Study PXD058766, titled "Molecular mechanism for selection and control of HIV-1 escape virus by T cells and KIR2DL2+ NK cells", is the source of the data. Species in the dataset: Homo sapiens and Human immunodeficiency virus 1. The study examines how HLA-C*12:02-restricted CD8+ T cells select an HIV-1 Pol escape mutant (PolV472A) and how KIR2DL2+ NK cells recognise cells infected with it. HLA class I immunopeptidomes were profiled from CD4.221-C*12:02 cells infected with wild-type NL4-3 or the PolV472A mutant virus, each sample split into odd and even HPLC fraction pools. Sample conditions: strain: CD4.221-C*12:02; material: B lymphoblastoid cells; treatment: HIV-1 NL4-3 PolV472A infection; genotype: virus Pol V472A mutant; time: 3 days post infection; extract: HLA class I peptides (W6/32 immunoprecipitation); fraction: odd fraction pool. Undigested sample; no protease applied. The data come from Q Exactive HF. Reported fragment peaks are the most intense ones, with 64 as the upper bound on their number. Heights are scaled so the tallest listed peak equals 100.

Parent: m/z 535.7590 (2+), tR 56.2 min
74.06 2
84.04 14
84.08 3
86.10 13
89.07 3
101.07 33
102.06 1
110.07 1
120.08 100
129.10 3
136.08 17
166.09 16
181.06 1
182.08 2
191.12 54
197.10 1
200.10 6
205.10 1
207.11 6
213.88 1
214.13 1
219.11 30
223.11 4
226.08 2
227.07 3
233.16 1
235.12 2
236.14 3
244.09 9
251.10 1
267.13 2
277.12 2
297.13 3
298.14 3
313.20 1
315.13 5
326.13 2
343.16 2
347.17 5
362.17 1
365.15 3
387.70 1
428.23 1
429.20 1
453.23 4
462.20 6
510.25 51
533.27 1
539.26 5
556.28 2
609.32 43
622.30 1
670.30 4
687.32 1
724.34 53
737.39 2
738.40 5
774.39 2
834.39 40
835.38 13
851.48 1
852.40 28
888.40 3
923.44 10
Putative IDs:
1) FAQDVGRMF, confident, 99%
Modifications: none
Molecular formula: C48H71N13O13S
Calculated mass: 1069.5015 Da
Precursor mass error: +1.8 ppm
Share of listed intensity explained: 83%
Backbone bonds with an ion: 8 of 8
From protein: Transcription intermediary factor 1-beta (TRIM28, Q13263)
Taxon: Homo sapiens
Order not fixed by the main ion series: none
Annotation:
74.06 2 ?
84.04 14 imm Q-NH3
84.08 3 ?
86.10 13 ?
89.07 3 ?
101.07 33 imm Q
102.06 1 ?
110.07 1 ?
120.08 100 imm F
129.10 3 ?
136.08 17 ?
166.09 16 y1
181.06 1 ?
182.08 2 ?
191.12 54 a2
197.10 1 ?
200.10 6 internal AQ
205.10 1 ?
207.11 6 ?
213.88 1 ?
214.13 1 internal GR
219.11 30 b2
223.11 4 ?
226.08 2 ?
227.07 3 ?
233.16 1 ?
235.12 2 ?
236.14 3 ?
244.09 9 internal QD
251.10 1 ?
267.13 2 ?
277.12 2 ?
297.13 3 y2
298.14 3 ?
313.20 1 internal VGR
315.13 5 internal AQD
326.13 2 ?
343.16 2 internal QDV
347.17 5 b3
362.17 1 ?
365.15 3 ?
387.70 1 b7++
428.23 1 internal DVGR
429.20 1 ?
453.23 4 y3
462.20 6 b4
510.25 51 y4
533.27 1 ?
539.26 5 ?
556.28 2 ?
609.32 43 y5
622.30 1 ?
670.30 4 ?
687.32 1 ?
724.34 53 y6
737.39 2 ?
738.40 5 ?
774.39 2 b7
834.39 40 y7-H2O
835.38 13 y7-NH3
851.48 1 ?
852.40 28 y7
888.40 3 b8-NH3
923.44 10 y8